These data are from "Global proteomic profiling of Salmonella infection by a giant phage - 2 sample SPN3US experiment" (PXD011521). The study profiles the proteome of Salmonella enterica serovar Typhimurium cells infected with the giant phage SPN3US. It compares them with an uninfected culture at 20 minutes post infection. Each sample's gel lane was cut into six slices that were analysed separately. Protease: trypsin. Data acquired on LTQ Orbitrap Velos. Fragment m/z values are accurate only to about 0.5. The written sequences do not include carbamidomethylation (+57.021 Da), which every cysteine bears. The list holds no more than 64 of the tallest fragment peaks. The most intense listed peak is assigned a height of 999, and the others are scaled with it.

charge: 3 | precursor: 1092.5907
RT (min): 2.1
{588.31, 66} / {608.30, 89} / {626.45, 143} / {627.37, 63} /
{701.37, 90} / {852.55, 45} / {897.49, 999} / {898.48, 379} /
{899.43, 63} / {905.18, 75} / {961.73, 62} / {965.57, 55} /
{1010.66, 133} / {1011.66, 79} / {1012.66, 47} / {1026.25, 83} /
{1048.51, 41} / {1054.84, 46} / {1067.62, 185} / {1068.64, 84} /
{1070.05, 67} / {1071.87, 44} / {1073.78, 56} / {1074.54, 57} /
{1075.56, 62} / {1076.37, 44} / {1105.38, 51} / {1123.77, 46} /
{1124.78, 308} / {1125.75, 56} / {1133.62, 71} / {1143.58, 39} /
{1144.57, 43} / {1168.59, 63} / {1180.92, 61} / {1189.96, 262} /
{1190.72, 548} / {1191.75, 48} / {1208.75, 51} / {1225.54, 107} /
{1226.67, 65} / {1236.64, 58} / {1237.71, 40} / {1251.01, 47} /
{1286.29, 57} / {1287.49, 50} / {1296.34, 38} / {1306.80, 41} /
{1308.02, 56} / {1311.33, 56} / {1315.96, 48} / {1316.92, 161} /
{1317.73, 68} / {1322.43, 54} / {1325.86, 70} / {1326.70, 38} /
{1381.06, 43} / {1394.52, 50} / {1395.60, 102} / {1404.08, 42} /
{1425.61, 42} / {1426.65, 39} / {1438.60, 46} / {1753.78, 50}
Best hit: IVTGVGVPQ[+0.9840]ITAVSDAVEALEGTGIPVIADGGIR - probable, 85%
PTMs: deamidation on Q9
Calculated monoisotopic mass: 3274.7660 Da
Error: -4.8 ppm
Bond coverage: 13 of 33
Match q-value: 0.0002
Measured neutral mass: 3274.750 Da
Order taken from the database: I1-V7, P8-Q9, T11-A12, S14-A19, L20-E21, P26-V27, A29-R34
What each peak is:
* 588.31 = y6
* 608.30 = b7-H2O
* 626.45 = b7
* 627.37 = b7 13C
* 701.37 = y7
* 852.55 = b9
* 897.49 = y9
* 898.48 = y9 13C
* 905.18 = b19 2+
* 965.57 = b10
* 1010.66 = y10
* 1011.66 = y10 13C
* 1026.25 = b21 2+
* 1048.51 = b11-H2O
* 1067.62 = y11
* 1068.64 = y11 13C
* 1070.05 = y22 2+
* 1124.78 = b24-H2O 2+
* 1133.62 = b24 2+
* 1168.59 = y12
* 1189.96 = b25 2+
* 1225.54 = y13
* 1226.67 = y13 13C
* 1236.64 = b13
* 1237.71 = b13 13C
* 1306.80 = b14-NH3
* 1316.92 = y27-H2O 2+
* 1325.86 = y27 2+